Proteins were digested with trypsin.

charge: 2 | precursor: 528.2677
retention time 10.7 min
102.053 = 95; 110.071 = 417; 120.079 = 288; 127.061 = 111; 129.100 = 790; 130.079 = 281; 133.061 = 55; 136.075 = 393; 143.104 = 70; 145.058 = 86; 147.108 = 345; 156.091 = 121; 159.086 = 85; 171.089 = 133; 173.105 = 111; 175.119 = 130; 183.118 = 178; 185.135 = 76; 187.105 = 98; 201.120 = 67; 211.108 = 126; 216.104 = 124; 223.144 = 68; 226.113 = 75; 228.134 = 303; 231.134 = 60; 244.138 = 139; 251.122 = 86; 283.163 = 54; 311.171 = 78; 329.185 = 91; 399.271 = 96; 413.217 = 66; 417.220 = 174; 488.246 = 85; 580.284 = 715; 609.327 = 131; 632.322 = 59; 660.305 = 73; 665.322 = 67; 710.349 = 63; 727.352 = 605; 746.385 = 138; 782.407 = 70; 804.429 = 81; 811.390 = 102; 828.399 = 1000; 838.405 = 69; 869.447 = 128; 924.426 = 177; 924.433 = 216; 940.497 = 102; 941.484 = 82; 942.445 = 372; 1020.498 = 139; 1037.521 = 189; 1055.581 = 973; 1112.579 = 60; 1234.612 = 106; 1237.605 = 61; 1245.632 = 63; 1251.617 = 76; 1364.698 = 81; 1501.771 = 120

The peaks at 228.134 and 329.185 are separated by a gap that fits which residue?
The spacing comes out at 101.051. That corresponds to threonine (T), residue mass 101.048.

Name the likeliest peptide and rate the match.
LNTFYNQR
Confidence in the match: confident

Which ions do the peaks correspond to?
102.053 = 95 none; 110.071 = 417 none; 120.079 = 288 F immonium; 127.061 = 111 none; 129.100 = 790 none; 130.079 = 281 none; 133.061 = 55 none; 136.075 = 393 Y immonium; 143.104 = 70 none; 145.058 = 86 none; 147.108 = 345 none; 156.091 = 121 none; 159.086 = 85 none; 171.089 = 133 none; 173.105 = 111 none; 175.119 = 130 y1; 183.118 = 178 none; 185.135 = 76 none; 187.105 = 98 none; 201.120 = 67 none; 211.108 = 126 b2-NH3; 216.104 = 124 none; 223.144 = 68 none; 226.113 = 75 none; 228.134 = 303 b2; 231.134 = 60 none; 244.138 = 139 none; 251.122 = 86 none; 283.163 = 54 none; 311.171 = 78 b3-H2O; 329.185 = 91 b3; 399.271 = 96 none; 413.217 = 66 none; 417.220 = 174 y3; 488.246 = 85 none; 580.284 = 715 y4; 609.327 = 131 none; 632.322 = 59 none; 660.305 = 73 none; 665.322 = 67 none; 710.349 = 63 none; 727.352 = 605 y5; 746.385 = 138 none; 782.407 = 70 none; 804.429 = 81 none; 811.390 = 102 none; 828.399 = 1000 y6; 838.405 = 69 none; 869.447 = 128 none; 924.426 = 177 none; 924.433 = 216 y7-H2O; 940.497 = 102 none; 941.484 = 82 none; 942.445 = 372 y7; 1020.498 = 139 none; 1037.521 = 189 none; 1055.581 = 973 none; 1112.579 = 60 none; 1234.612 = 106 none; 1237.605 = 61 none; 1245.632 = 63 none; 1251.617 = 76 none; 1364.698 = 81 none; 1501.771 = 120 none

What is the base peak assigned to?
Ion y6 is the peak at m/z 828.399: the last 6 residues (TFYNQR), charge 1+.

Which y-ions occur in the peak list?
y1, y3, y4, y5, y6 and y7.

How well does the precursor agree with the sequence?
The calculated m/z is 528.2671, so the error is +1.2 ppm.